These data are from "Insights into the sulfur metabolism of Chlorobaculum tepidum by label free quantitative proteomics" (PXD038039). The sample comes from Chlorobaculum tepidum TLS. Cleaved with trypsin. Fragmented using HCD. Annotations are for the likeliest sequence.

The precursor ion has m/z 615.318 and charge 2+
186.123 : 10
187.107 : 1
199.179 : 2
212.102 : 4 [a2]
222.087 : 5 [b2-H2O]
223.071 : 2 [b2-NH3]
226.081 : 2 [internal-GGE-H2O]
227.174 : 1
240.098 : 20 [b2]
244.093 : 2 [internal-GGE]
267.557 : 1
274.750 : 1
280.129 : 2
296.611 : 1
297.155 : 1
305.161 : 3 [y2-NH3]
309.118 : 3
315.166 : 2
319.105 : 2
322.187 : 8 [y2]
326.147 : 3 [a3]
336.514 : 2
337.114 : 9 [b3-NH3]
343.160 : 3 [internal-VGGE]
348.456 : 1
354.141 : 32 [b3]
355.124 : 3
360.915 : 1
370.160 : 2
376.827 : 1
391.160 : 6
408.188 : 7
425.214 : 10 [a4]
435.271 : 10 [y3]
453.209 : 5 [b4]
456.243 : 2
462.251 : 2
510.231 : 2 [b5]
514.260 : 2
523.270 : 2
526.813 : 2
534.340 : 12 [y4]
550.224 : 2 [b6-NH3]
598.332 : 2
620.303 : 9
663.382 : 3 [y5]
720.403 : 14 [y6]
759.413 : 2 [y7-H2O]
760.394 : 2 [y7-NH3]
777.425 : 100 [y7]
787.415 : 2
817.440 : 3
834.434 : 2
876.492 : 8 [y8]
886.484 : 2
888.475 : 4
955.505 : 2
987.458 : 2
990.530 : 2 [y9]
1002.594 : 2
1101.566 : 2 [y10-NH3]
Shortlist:
- (pyro)-EQNVGGEVLFR (confidence 75%)
- another sequence or form (confidence 25%)
Measured neutral mass: 1228.621 Da